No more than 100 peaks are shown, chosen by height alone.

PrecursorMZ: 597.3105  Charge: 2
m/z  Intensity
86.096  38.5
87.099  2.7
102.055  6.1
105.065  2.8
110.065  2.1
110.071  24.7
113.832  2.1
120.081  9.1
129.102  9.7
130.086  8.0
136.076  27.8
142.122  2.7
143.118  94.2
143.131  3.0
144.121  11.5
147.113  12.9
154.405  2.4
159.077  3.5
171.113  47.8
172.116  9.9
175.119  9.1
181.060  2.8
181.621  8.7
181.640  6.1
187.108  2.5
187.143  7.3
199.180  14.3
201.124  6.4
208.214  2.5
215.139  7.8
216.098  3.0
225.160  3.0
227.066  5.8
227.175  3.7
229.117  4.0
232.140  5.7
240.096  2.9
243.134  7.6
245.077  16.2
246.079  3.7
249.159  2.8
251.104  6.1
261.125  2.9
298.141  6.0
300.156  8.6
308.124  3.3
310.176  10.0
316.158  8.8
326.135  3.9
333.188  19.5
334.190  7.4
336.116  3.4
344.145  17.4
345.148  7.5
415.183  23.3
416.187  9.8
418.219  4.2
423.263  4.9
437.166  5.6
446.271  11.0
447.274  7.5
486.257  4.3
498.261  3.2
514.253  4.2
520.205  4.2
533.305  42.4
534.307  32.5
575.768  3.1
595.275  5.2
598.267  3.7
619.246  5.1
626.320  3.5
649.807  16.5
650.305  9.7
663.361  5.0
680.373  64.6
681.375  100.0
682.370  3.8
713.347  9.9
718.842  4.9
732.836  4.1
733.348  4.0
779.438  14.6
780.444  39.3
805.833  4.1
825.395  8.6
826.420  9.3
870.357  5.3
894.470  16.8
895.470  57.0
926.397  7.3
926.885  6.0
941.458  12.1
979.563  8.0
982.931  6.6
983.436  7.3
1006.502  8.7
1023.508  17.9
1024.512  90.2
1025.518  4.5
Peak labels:
175.119 y1 +R
232.140 y2 +G
333.188 y3 +T
446.271 y4 +I
533.305 y5 +S
680.373 y6 +F
779.438 y7 +V
894.470 y8 +D
1023.508 y9 +E
171.113 b2 +AV
300.156 b3 +E
415.183 b4 +D
514.253 b5 +V
316.158 y3-17
143.118 a2
486.257 a5
326.135 int. VED-18
344.145 int. VED
86.096 L/I immonium
102.055 E immonium
120.081 F immonium
87.099 L/I immonium iso1
144.121 a2 iso1
172.116 b2 iso1
334.190 y3 iso1
345.148 int. VED iso1
416.187 b4 iso1
Best candidate: AVEDVFSITGR
Probability correct: 99%
Modified residues: none; Elemental formula: C52H84N14O18; Monoisotopic mass: 1192.6088 Da; Share of listed intensity explained: 41%; Bonds covered: 9 of 10; Specificity: one end was not made by the enzyme

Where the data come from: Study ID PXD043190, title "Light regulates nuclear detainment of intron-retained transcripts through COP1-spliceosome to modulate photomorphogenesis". Sample: Arabidopsis thaliana. Conditions of this sample: genotype: DCS3 overexpression (HA tag); treatment: immunoprecipitation bait DCS3 (HA tag). The protease used was trypsin. For these measurements the instrument was Orbitrap Fusion and fragmentation was done by HCD.